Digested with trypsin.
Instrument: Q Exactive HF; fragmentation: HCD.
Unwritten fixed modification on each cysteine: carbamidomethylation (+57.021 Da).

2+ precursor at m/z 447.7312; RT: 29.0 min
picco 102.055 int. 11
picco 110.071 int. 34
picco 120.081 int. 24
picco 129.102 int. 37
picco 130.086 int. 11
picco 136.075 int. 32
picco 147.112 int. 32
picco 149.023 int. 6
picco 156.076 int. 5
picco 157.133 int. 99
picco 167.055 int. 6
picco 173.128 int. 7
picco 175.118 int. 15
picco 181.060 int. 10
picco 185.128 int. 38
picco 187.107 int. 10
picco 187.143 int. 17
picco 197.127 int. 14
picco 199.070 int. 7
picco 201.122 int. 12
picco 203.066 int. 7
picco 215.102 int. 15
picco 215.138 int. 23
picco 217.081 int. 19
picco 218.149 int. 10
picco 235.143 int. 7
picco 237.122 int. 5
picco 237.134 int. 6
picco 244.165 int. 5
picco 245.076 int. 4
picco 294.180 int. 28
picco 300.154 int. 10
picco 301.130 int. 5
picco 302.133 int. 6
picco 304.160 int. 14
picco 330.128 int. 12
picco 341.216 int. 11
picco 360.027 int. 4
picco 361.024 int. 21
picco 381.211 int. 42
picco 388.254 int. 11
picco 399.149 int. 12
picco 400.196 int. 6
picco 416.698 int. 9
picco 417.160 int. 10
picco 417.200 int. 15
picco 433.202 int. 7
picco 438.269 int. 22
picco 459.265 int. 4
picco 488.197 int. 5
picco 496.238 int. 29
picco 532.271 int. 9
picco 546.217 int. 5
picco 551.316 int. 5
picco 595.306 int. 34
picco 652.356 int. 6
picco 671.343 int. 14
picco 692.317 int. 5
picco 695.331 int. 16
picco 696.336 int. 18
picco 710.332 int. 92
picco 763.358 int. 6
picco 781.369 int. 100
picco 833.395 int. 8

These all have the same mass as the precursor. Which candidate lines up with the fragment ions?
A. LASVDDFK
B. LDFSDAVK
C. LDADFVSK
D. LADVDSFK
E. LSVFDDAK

D
Matched b and y ions stand at 5 for A, 2 for B, 4 for C, 9 for D and 4 for E.

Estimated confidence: 0.99
Peak identities: 120.08 [F immonium]; 129.10 [y1-H2O]; 130.09 [y1-NH3]; 147.11 [y1]; 157.13 [a2]; 185.13 [b2]; 187.11 [int. DV-CO]; 203.07 [int. DS]; 215.10 [int. DV]; 294.18 [y2]; 300.15 [b3]; 302.13 [int. VDS]; 330.13 [int. DVD]; 381.21 [y3]; 417.16 [int. DVDS]; 496.24 [y4]; 595.31 [y5]; 692.32 [y6-H2O]; 710.33 [y6]; 763.36 [y7-H2O]; 781.37 [y7]